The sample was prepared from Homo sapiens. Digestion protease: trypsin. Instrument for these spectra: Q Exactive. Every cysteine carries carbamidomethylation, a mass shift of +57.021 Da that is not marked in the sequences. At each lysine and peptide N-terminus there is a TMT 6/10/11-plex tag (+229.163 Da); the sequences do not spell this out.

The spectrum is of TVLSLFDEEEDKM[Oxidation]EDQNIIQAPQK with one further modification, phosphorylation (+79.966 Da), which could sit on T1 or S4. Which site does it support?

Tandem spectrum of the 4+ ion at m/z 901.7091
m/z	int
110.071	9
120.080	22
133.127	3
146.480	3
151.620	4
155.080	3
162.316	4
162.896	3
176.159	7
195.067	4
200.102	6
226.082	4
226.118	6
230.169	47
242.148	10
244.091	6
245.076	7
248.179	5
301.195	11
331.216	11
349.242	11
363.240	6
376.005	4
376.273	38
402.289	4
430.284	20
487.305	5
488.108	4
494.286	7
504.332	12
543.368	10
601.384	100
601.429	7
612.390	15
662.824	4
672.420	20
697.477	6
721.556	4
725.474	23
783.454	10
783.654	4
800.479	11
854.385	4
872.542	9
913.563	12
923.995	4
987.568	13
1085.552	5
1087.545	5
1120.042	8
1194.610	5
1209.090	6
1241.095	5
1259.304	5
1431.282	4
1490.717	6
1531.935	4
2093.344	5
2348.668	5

Compatible with b1 at 331.216, b2 at 430.284 and b3 at 543.368: S4. Not compatible: T1. The site of modification is S4; the peptide is TVLS[Phospho]LFDEEEDKM[Oxidation]EDQNIIQAPQK.

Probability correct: 0.99
Interpreted peaks: 120.08 immonium F; 200.10 int QA; 226.12 int PQ; 230.17 cleaved tag; 242.15 int IQ; 244.09 int DQ; 245.08 int DE; 301.20 y3^2; 331.22 b1; 376.27 y1; 402.29 a2; 430.28 b2; 487.31 y2-NH3; 504.33 y2; 543.37 b3; 601.38 y3; 612.39 b4-H3PO4; 672.42 y4; 725.47 b5-H3PO4; 783.45 y5-NH3; 800.48 y5; 872.54 b6-H3PO4; 913.56 y6; 924.00 b12-H3PO4^2; 987.57 b7-H3PO4; 1085.55 b7